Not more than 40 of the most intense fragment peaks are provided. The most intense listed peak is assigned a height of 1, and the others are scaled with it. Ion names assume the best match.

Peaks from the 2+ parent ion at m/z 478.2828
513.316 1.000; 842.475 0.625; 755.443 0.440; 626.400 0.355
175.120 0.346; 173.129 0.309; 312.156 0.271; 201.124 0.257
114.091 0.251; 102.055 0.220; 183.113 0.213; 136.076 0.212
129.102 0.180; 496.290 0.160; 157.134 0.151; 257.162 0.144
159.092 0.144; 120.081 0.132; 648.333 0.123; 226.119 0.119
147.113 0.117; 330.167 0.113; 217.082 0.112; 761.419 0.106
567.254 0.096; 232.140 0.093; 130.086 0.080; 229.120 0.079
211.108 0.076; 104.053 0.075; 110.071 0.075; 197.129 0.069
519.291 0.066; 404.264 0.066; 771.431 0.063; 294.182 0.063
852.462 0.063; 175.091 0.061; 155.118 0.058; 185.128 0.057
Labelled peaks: 175.120 y1 +R, 513.316 y4 +PQI, 257.162 y4 2+, 626.400 y5 +L, 755.443 y6 +E, 842.475 y7 +S, 201.124 b2 +LS, 330.167 b3 +E, 496.290 y4-NH3, 183.113 b2-H2O, 312.156 b3-H2O, 173.129 a2, 217.082 internal-SE, 226.119 internal-PQ, 102.055 imm E
Leading candidate: LSELPQIR
Conf.: 99%
Molecular formula: C42H74N12O13; Precursor mass error: +1.3 ppm; Explained intensity: 65%; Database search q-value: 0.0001; Protein: ATP synthase subunit g (732934, Q1HQ25); Location: 39-46; Measured neutral mass: 954.551 Da

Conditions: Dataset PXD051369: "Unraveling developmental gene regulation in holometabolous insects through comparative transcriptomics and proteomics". This sample is of Bombyx mori origin. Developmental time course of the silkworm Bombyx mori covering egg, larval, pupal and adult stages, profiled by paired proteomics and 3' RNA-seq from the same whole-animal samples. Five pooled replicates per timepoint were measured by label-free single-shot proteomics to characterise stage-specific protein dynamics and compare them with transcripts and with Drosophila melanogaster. Recorded for this sample: material: whole animal; time: pupa, day 3 post-pupation; stage: pupa. Protein digestion was performed with trypsin. Run on Orbitrap Exploris 480, fragmented with HCD.